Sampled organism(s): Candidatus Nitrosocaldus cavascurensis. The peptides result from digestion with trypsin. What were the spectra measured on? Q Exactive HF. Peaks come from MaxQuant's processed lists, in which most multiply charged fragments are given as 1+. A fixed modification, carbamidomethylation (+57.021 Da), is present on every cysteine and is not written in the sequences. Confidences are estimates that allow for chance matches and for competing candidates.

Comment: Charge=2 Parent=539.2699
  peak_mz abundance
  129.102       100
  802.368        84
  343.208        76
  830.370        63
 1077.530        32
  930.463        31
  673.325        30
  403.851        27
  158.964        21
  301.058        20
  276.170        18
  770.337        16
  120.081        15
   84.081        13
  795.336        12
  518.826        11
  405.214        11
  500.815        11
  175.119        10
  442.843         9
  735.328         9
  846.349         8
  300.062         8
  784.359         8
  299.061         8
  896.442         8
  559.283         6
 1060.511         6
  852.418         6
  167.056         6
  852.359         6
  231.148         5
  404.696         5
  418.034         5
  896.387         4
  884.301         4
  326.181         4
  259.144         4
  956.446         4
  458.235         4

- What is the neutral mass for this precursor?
  (m/z − 1.00728) × 2 = 1076.525 Da.

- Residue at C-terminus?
  That is arginine (R).

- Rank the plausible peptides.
  FKENTDPAR 99%

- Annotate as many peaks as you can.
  {"802.368": "y7", "343.208": "y3", "1077.530": "parent", "930.463": "y8", "673.325": "y6", "276.170": "b2", "120.081": "Imm-F", "84.081": "Imm-K-NH3", "405.214": "b3", "175.119": "y1", "735.328": "b6", "784.359": "y7-H2O", "559.283": "y5", "326.181": "y3-NH3", "259.144": "b2-NH3", "458.235": "y4"}

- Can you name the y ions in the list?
  y1, y3, y4, y5, y6, y7 and y8.